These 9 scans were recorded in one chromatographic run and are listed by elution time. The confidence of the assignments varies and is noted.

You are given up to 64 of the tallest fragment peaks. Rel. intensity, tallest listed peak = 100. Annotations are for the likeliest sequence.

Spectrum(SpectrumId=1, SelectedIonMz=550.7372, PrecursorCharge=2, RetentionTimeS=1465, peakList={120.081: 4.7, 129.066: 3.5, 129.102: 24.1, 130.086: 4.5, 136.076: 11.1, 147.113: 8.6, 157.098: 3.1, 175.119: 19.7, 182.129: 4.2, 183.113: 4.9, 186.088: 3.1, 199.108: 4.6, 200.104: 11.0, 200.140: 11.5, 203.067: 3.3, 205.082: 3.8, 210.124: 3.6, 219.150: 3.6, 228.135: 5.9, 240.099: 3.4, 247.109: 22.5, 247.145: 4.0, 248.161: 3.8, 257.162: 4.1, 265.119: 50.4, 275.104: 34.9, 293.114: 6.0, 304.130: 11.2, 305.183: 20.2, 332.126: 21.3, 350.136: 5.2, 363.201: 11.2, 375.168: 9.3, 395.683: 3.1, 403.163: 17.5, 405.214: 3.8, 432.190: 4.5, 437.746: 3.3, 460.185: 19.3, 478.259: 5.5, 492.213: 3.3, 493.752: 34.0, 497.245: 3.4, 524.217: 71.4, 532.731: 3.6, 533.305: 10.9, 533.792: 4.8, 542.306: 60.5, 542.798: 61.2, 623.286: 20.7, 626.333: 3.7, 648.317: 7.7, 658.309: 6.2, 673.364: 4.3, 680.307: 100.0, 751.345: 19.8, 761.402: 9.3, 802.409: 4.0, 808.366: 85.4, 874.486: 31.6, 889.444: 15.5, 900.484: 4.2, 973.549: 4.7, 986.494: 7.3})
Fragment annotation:
129.07	int(GA)
129.10	int(GV-CO)
136.08	imm Y
157.10	int(GV)
175.12	y1
186.09	int(GAG)
228.14	int(AGV)
265.12	a2
275.10	b2-H2O
293.11	b2
332.13	b3-H2O
350.14	b3
363.20	y3
395.68	y8-H2O++
403.16	b4-H2O
460.19	b5-H2O
524.22	y4
623.29	y5
680.31	y6
751.35	y7
808.37	y8
Best match: EYGAGVC[+58.0055]STR, 0.90

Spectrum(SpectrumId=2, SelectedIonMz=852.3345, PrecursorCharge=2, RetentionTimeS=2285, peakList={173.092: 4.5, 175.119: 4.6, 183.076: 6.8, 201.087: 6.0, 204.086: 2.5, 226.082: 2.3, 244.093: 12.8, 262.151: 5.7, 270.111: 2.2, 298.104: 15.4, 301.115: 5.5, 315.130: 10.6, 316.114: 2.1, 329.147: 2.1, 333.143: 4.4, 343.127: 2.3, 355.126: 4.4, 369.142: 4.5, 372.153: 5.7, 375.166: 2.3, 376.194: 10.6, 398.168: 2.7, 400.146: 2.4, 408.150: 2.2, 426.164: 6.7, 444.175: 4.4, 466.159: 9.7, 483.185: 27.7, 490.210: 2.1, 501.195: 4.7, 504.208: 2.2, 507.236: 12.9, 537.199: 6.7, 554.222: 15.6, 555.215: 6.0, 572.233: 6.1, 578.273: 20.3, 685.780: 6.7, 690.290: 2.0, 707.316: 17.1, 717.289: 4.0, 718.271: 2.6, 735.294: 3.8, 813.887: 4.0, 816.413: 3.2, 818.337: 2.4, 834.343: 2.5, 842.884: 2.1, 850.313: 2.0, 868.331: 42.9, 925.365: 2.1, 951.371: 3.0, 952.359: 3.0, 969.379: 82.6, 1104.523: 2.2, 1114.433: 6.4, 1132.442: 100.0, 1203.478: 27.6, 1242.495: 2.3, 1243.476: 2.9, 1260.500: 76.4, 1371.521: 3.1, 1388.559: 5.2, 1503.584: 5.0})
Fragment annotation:
173.09	a2
175.12	y1
183.08	b2-H2O
201.09	b2
244.09	int(DQ)
262.15	y2
298.10	b3-H2O
301.12	int(DQG)
315.13	int(ADQ)
316.11	b3
372.15	int(ADQG)
376.19	y3
426.16	b4-H2O
444.18	b4
483.19	b5-H2O
490.21	y4-NH3
501.20	b5
507.24	y4
554.22	b6-H2O
572.23	b6
578.27	y5
685.78	y12-H2O++
690.29	y6-NH3
707.32	y6
717.29	b7-H2O
718.27	b7-NH3
735.29	b7
818.34	b8-H2O
850.31	y7-H2O
868.33	y7
951.37	y8-H2O
952.36	y8-NH3
969.38	y8
1114.43	y9-H2O
1132.44	y9
1203.48	y10
1242.50	y11-H2O
1243.48	y11-NH3
1260.50	y11
1371.52	y12-NH3
1388.56	y12
1503.58	y13
Best match: EADQGAYTC[+58.0055]EAMNSR, 0.90

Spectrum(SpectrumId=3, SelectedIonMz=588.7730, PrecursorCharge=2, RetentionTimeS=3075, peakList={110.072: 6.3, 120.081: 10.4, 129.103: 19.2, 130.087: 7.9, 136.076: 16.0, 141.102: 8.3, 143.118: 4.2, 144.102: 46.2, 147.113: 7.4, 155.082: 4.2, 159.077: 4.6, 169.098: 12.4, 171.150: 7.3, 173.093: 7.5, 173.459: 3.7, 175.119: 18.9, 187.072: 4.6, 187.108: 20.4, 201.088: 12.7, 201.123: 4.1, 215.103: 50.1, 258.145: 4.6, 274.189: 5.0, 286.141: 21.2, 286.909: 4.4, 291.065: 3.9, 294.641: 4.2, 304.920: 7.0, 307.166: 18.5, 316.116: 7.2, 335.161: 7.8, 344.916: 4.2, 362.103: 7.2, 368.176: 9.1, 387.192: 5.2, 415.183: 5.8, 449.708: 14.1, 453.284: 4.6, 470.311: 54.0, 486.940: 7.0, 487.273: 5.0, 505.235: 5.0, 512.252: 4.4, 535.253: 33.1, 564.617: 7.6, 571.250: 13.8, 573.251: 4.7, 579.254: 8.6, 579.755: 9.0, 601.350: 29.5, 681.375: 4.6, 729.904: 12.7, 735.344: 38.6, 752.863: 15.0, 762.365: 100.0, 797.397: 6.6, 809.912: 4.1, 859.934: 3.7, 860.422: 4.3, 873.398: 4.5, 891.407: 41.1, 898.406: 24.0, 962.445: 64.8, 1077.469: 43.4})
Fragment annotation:
159.08	int(DA-CO)
173.09	int(AE-CO)
175.12	y1
187.07	int(DA)
187.11	a2
201.09	int(AE)
215.10	b2
258.15	a3
274.19	y2
286.14	b3
291.07	int(EC[+58.0055])
316.12	int(DAE)
362.10	int(AEC[+58.0055])
387.19	a4
415.18	b4
453.28	y4-NH3
470.31	y4
601.35	y5
762.37	y6
873.40	y7-H2O
891.41	y7
962.45	y8
1077.47	y9
Best match: VDAEC[+58.0055]MPVVR, 0.90

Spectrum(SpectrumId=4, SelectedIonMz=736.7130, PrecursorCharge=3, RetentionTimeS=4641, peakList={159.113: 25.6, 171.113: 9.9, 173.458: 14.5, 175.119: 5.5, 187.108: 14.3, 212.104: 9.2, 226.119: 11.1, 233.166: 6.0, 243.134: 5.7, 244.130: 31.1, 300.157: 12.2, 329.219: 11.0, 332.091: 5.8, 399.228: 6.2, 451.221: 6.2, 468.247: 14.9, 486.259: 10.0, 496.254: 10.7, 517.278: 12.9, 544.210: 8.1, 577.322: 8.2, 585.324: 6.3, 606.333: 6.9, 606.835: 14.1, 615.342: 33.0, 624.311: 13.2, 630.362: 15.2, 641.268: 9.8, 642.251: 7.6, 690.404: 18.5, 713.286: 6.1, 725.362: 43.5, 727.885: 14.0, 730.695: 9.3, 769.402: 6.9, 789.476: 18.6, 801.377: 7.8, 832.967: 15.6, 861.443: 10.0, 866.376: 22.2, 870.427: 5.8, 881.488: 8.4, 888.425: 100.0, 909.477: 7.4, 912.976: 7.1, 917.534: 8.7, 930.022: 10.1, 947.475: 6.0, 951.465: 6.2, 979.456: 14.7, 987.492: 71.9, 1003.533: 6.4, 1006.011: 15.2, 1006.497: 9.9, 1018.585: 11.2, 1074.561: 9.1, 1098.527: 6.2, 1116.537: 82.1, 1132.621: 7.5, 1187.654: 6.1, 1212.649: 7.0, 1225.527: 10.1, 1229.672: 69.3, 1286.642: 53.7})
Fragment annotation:
329.22	y3-H2O
332.09	b3-H2O
517.28	int(PPPPQ)
544.21	b5
577.32	y5
606.33	y11-H2O++
606.84	y11-NH3++
615.34	y11++
630.36	int(PPPPQI)
641.27	b6
690.40	y6
789.48	y7
832.97	y15++
866.38	b8
881.49	y16++
917.53	y8
930.02	y17++
951.47	a9
979.46	b9
1018.59	y9
1132.62	y10
1212.65	y11-NH3
1229.67	y11
Best match: TSC[+58.0055]PPPPQIPNTQVIETTVK, 0.90

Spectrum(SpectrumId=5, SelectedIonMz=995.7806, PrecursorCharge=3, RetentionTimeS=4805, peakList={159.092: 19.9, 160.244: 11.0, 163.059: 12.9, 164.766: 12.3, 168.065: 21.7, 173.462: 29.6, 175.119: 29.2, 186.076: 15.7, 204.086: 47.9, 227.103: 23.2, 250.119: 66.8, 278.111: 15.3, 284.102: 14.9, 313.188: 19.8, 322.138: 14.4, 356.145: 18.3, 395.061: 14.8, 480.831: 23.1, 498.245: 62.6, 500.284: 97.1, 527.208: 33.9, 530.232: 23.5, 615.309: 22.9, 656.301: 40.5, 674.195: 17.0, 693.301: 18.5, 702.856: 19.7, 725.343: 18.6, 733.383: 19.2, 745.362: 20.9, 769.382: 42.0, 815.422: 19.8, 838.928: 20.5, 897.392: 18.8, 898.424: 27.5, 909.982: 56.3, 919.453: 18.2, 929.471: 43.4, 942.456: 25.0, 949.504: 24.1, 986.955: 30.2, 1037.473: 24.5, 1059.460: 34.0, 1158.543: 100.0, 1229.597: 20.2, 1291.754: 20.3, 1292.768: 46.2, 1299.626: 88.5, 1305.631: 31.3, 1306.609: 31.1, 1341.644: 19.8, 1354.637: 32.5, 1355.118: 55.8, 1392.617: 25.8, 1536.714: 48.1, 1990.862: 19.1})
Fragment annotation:
175.12	y1
250.12	a2
278.11	b2
322.14	int(SSF)
498.25	y9++
656.30	y6
769.38	y7
898.42	y8
1037.47	y19++
1158.54	y10
1305.63	y11
1354.64	y25++
1355.12	y25++ isotope
1392.62	y12
1536.71	y14
1990.86	b18
Best match: NYPQGQHSPPDDIGSSFYPELGSYSSR, 0.90
Modified residues: none
Monoisotopic mass: 2984.3213 Da

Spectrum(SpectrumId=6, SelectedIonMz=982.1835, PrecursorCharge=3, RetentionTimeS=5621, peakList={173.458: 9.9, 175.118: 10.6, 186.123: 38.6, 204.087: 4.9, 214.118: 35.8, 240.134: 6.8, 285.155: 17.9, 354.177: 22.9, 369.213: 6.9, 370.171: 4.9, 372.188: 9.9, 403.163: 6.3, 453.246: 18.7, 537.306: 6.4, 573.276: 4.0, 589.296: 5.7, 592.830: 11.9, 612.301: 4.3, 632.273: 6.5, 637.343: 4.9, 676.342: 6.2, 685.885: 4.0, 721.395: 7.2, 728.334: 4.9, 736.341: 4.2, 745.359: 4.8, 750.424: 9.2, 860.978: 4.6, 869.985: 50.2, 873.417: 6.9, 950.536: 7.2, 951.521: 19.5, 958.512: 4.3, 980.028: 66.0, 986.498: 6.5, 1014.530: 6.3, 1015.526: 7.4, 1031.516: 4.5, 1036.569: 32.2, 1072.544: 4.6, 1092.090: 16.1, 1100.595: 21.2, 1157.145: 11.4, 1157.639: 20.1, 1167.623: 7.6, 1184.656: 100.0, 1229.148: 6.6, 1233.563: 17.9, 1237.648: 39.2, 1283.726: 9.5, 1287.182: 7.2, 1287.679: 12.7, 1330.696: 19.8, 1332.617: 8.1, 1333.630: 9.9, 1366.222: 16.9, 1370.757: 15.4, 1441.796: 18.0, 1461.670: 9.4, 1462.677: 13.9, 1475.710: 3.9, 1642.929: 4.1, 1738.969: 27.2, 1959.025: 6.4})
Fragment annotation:
175.12	y1
186.12	a2
214.12	b2
285.16	b3
354.18	b4-H2O
369.21	int(PTVA)
372.19	b4
403.16	int(C[+58.0055]LQ)
453.25	b5-H2O
592.83	y10++
632.27	b6
637.34	y5
685.89	y12++
721.40	y13++
728.33	b7-NH3
745.36	b7
750.42	y6
860.98	y16-H2O++
869.99	y16++
873.42	b8
950.54	y8
951.52	y17++
958.51	a9
980.03	y18++
986.50	b9
1036.57	y19++
1092.09	y20-NH3++
1100.60	y20++
1157.15	y21++
1157.64	y21++ isotope
1167.62	y10-NH3
1184.66	y10
1229.15	y22-NH3++
1237.65	y22++
1283.73	y11
1287.18	y23++
1287.68	y23++ isotope
1330.70	y24++
1366.22	y25++
1370.76	y12
1441.80	y13
1738.97	y16
1959.03	y18
Best match: NVASVC[+58.0055]LQIGYPTVASVPHSIINGYKR, 0.90

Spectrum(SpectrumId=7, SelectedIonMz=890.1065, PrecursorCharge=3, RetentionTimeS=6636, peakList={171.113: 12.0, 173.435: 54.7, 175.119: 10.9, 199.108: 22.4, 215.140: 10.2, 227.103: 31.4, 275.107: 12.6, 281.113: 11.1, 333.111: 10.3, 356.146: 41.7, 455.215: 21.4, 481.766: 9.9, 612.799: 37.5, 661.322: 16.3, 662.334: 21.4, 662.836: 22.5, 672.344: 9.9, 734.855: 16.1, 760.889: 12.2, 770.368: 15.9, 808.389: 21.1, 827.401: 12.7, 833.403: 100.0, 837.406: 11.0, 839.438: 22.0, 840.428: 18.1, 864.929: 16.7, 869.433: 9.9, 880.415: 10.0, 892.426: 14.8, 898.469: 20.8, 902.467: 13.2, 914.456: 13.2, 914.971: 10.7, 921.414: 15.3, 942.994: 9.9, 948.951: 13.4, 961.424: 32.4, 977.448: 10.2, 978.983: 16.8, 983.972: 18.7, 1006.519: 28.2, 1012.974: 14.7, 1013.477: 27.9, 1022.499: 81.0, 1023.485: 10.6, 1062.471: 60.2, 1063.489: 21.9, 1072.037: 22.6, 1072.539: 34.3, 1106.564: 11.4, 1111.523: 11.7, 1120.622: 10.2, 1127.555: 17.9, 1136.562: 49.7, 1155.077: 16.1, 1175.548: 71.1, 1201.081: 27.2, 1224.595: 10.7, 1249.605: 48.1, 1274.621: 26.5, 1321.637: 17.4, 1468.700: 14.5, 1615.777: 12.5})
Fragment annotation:
171.11	b2
175.12	y1
199.11	int(PT)
215.14	int(LT)
227.10	int(PE)
356.15	int(PEE)
455.22	int(PEEV)
672.34	y6
734.86	y14++
808.39	y15++
833.40	y23+++
864.93	y16++
914.46	y17++
914.97	y17++ isotope
961.42	y9
978.98	y18++
1022.50	y19++
1062.47	y10
1063.49	y10 isotope
1072.04	y20++
1072.54	y20++ isotope
1127.56	y21-H2O++
1136.56	y21++
1175.55	y11
1201.08	y22++
1249.61	y23++
1274.62	y12
1468.70	y14
1615.78	y15
Best match: VAPEEVSEVIFGHVLTAGC[+58.0055]GQNPTR, 0.90

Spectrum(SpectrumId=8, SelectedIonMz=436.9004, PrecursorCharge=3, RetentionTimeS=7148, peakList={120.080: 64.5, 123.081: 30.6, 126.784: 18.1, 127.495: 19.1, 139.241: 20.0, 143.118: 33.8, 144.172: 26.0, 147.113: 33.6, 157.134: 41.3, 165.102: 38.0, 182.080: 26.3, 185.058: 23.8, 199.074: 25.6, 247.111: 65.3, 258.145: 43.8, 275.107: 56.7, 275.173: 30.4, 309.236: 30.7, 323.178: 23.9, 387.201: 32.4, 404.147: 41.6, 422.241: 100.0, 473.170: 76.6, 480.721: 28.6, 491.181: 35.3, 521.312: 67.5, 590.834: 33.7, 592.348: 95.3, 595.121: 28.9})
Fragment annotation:
120.08	imm F
147.11	y1
247.11	a2
258.15	y2-NH3
275.11	b2
275.17	y2
404.15	b3
422.24	y3
473.17	b4-H2O
491.18	b4
521.31	y4
592.35	y5
Best match: C[+58.0055]IESLIAVFQK, 0.90

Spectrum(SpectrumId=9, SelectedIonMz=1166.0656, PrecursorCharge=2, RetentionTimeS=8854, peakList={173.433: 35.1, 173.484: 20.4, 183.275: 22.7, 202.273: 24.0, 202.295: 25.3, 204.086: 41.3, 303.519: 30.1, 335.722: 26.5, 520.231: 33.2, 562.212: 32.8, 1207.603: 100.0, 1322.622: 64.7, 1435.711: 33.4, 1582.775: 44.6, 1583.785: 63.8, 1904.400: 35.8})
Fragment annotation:
562.21	b5-NH3
1207.60	y11
1322.62	y12
1435.71	y13
1582.78	b14
1583.79	b14 isotope
Best match: QTSFDAVFLDPFDVC[+58.0055]GLTVAK, 0.60 or none of these, 0.40

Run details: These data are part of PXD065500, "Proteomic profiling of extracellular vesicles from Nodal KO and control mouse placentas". Species sampled: Mus musculus. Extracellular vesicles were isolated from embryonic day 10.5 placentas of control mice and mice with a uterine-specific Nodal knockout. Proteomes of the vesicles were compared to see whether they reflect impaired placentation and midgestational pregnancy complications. Protease used: trypsin. Instrument for these spectra: Orbitrap Fusion.